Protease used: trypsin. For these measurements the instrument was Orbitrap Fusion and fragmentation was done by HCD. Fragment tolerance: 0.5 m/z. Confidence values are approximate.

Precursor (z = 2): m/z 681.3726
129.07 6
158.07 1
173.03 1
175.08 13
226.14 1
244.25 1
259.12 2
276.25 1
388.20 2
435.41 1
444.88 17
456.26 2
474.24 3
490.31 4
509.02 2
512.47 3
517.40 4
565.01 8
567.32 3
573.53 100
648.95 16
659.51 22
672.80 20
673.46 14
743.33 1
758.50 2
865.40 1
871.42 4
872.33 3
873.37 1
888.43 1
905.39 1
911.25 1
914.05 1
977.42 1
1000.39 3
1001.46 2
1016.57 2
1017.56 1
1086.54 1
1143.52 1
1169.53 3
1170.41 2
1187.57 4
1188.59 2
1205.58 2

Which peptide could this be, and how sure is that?
TDKEIRETLTR
Estimated probability: 99%

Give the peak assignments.
175.08 y1
444.88 y7++
474.24 b4
490.31 y4
573.53 y9++
743.33 b6
758.50 y6-NH3
871.42 y7-NH3
1000.39 y8-NH3
1001.46 y8-NH3 isotope
1086.54 b9
1169.53 b10-H2O
1170.41 b10-H2O isotope
1187.57 b10
1188.59 b10 isotope

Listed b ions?
b4, b6, b9 and b10.

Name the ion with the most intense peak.
mz=573.53; ion=y9++; description=the last 9 residues (KEIRETLTR), charge 2+

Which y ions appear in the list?
y1, y4, y7 and y9.